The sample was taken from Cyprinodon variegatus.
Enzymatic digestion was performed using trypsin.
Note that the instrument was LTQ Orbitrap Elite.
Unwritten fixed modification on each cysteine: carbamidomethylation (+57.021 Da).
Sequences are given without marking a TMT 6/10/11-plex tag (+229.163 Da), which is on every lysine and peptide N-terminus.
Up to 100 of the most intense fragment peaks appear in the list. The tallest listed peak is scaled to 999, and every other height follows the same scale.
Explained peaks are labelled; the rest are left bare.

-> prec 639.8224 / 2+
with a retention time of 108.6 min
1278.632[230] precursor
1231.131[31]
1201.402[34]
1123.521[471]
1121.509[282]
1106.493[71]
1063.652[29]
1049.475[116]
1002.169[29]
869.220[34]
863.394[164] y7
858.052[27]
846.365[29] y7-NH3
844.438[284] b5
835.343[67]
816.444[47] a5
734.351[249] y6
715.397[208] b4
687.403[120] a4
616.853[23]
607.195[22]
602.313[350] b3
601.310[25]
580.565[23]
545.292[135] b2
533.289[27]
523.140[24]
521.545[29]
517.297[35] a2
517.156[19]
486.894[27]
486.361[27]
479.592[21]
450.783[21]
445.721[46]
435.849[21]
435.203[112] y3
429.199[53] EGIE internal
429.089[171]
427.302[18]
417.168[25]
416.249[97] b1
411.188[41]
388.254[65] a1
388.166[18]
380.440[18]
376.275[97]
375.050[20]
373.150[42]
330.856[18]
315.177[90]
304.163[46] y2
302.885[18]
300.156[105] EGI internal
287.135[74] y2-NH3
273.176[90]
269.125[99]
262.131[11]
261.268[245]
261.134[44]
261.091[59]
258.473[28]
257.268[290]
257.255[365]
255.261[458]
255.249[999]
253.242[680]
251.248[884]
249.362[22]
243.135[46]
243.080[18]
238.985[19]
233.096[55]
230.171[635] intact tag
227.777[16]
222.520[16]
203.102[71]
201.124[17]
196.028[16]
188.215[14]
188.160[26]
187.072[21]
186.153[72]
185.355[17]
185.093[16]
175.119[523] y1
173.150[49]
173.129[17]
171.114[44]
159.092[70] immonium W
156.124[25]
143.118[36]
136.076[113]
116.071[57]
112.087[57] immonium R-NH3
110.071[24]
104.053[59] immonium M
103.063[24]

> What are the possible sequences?
1. WEGIEMER (secure)

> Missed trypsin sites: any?
No.

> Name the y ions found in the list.
y1, y2, y3, y6 and y7.

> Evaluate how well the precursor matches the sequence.
+2.0 ppm, based on a calculated m/z of 639.8211.

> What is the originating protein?
Electron transfer flavoprotein-ubiquinone oxidoreductase (A0A3Q2DRP8), residues 62 to 69 (shared; other genes: 1).